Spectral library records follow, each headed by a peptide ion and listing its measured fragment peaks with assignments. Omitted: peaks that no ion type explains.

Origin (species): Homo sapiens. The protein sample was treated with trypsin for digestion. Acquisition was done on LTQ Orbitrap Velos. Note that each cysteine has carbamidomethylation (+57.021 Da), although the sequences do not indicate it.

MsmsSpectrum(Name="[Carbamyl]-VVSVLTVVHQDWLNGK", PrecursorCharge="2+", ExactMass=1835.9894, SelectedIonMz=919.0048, mass=[129.102, 143.082, 159.091, 187.108, 204.135, 237.135, 242.150, 266.125, 268.165, 286.176, 301.152, 311.171, 318.176, 329.181, 381.152, 410.240, 428.247, 431.263, 480.223, 567.232, 617.340, 624.373, 732.364, 843.403, 860.427, 997.478, 1096.556, 1195.629, 1296.663, 1409.766], y=[7, 40, 6, 12, 13, 6, 41, 8, 26, 7, 10, 100, 18, 22, 13, 62, 15, 8, 6, 8, 14, 12, 11, 11, 8, 23, 11, 7, 17, 10], annotation=["y1-H2O", "b1", "imm. W", "y2-NH3", "y2", "int. VH", "b2", "int. HQ", "int. VSV-H2O", "int. VSV", "y3-NH3", "b3-H2O", "y3", "b3", "int. HQD", "b4-H2O", "b4", "y4", "int. VHQD", "int. HQDW", "y5", "b6-H2O", "y6", "y7-NH3", "y7", "y8", "y9", "y10", "y11", "y12"])
ID confidence: 0.90